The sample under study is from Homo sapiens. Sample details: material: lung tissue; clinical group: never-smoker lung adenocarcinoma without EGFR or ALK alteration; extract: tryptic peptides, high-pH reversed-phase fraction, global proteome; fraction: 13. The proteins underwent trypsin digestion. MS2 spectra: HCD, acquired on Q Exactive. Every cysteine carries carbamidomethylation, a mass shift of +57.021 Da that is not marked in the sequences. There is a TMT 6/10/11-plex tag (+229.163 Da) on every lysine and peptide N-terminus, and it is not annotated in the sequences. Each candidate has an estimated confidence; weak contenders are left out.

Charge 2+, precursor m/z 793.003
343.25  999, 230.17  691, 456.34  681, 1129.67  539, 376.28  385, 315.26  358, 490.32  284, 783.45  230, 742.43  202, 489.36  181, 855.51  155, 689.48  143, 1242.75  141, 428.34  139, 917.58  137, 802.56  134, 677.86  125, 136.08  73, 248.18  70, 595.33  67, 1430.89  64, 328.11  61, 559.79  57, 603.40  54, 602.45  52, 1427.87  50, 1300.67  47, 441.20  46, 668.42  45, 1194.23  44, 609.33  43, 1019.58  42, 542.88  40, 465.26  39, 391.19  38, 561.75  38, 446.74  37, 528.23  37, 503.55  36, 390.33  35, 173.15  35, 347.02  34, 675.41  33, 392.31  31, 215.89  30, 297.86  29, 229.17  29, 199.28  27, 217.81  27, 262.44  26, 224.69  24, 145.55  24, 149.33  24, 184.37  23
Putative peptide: LIPDDLSLLK, 0.99
Modifications: only the fixed ones
Theoretical neutral mass: 1583.9904 Da
Share of listed intensity explained: 71%
Bond coverage: 8 of 9
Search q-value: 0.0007
Source protein: NFATC2-interacting protein (NFATC2IP, Q8NCF5)
Residues: 136-145
Assignments:
  230.17 cleaved tag
  315.26 a1
  328.11 internal PDD
  343.25 b1
  376.28 y1
  428.34 a2
  441.20 internal IPDD
  456.34 b2
  489.36 y2
  528.23 internal PDDLS
  602.45 y3
  668.42 b4
  689.48 y4
  783.45 b5
  802.56 y5
  917.58 y6
  1129.67 y8
  1242.75 y9